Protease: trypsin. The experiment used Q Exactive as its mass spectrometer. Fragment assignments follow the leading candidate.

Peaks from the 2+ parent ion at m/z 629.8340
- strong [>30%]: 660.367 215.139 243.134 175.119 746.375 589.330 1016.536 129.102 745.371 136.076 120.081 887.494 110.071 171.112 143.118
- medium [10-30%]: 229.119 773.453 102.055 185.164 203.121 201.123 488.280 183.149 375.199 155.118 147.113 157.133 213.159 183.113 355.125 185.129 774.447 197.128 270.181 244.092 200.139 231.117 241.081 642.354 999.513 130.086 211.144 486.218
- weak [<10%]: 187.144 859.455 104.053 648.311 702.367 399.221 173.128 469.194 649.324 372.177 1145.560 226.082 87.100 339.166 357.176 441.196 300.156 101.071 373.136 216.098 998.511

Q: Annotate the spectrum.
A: {"175.119": "y1+ +R", "375.199": "y3+ +AE", "488.280": "y4+ +L", "589.330": "y5+ +T", "660.367": "y6+ +A", "773.453": "y7+ +L", "887.494": "y8+ +N", "1016.536": "y9+ +E", "243.134": "b2+ +LE", "372.177": "b3+ +E", "486.218": "b4+ +N", "642.354": "y6-H2O+", "999.513": "y9-NH3+", "469.194": "b4-NH3+", "215.139": "a2+", "157.133": "internal-LA-CO", "185.129": "internal-LA", "216.098": "internal-EN-CO", "226.082": "internal-EN-H2O", "244.092": "internal-EN", "339.166": "internal-ENL-H2O", "355.125": "internal-EEN-H2O", "357.176": "internal-ENL", "373.136": "internal-EEN", "102.055": "immonium E"}

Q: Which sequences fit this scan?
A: LEENLATLAER
Probability correct: 0.99
Also possible: none

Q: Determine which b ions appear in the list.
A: b2, b3 and b4.

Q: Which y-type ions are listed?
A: y1, y3, y4, y5, y6, y7, y8 and y9.

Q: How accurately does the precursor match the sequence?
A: -2.4 ppm, based on a calculated m/z of 629.8355.